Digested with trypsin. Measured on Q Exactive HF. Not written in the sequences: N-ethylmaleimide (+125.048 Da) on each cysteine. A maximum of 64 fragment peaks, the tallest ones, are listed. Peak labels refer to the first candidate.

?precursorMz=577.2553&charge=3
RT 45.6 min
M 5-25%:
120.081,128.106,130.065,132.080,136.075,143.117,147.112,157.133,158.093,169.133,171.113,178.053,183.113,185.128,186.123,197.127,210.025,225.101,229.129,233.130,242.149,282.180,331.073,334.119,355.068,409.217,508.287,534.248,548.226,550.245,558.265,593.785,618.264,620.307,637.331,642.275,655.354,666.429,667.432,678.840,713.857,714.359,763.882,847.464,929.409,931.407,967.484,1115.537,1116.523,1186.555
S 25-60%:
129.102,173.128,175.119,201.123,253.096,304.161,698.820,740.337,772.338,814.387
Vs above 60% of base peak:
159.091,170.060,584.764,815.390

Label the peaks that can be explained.
584.764: y9^2
159.091: imm W
740.337: y12-64^2
175.119: y1
698.820: y11^2
772.338: y12^2
304.161: y2
642.275: y10^2
120.081: imm F
158.093: y1-17
534.248: y4
334.119: b2

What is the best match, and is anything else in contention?
1. WM[+15.9949]IDSRDEFTEER (firm)

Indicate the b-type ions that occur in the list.
b2.

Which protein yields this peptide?
Succinate dehydrogenase [ubiquinone] iron-sulfur subunit, mitochondrial (Sdhb, P21913), residues 220 to 232 (other genes whose proteins hold it: 1).

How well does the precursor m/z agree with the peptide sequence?
The m/z should be 577.2544 in theory, so the error is +1.6 ppm.